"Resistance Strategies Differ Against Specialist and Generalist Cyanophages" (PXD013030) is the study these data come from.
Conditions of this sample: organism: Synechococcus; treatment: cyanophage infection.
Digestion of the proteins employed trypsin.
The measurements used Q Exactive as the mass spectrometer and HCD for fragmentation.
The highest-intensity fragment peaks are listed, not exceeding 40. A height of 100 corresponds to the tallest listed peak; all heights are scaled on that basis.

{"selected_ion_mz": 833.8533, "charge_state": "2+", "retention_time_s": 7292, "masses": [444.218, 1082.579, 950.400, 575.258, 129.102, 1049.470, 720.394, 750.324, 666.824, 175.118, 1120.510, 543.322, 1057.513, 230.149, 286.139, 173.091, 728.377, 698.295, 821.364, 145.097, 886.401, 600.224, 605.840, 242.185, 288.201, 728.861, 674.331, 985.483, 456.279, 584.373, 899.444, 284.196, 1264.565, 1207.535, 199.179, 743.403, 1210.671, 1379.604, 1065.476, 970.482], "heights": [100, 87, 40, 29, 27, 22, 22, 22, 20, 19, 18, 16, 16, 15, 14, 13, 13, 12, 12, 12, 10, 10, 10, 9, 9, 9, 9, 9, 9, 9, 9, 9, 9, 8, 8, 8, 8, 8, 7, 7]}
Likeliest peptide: TADDGSAVEM[Oxidation]VMPGDR
Estimated probability: 0.99
Modified residues: oxidation on M10
Formula: C65H107N19O28S2
Theoretical neutral mass: 1665.6974 Da
Share of listed intensity explained: 45%
Bond coverage: 12 of 15
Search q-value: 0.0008
Precursor neutral mass: 1665.692 Da
Marked peaks: [(175.118, "y1"), (444.218, "y4"), (575.258, "y5"), (674.331, "y6"), (821.364, "y7"), (950.400, "y8"), (1049.470, "y9"), (1120.510, "y10"), (1207.535, "y11"), (1264.565, "y12"), (1379.604, "y13"), (173.091, "b2"), (886.401, "y8-CH4SO"), (600.224, "b7-H2O"), (145.097, "a2")]